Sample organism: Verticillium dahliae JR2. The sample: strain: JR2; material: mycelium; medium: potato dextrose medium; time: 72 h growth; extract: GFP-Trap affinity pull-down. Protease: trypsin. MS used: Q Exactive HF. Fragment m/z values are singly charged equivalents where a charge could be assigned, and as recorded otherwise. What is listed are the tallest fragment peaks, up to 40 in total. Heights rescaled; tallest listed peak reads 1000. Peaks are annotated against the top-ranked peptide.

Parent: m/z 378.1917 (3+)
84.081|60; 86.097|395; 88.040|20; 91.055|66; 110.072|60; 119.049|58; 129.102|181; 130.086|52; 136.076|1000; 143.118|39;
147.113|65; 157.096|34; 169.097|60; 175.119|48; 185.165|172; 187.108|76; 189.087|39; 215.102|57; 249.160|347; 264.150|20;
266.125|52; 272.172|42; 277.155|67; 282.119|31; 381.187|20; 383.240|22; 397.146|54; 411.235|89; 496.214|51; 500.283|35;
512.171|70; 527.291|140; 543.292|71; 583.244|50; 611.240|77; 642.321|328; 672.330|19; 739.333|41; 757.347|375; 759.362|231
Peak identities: 147.113 [y1]; 383.240 [y3]; 527.291 [y5]; 264.150 [y5²⁺]; 642.321 [y6]; 757.347 [y7]; 277.155 [b2]; 129.102 [y1-H2O]; 130.086 [y1-NH3]; 739.333 [y7-H2O]; 249.160 [a2]; 187.108 [internal VD-CO]; 215.102 [internal VD]; 282.119 [internal GSH]; 381.187 [internal GSHV]; 397.146 [internal N(+0.98)GSH]; 84.081 [imm(K-NH3)]; 86.097 [imm(L/I)]; 88.040 [imm(D)]; 110.072 [imm(H)]; 136.076 [imm(Y)]
Top candidate: YLVDN(+0.98)GSHVK, secure
Molecular formula: C50H77N13O17; Error: -2.4 ppm; Cleavages seen: 6 of 9; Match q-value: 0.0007; Observed mass: 1131.553 Da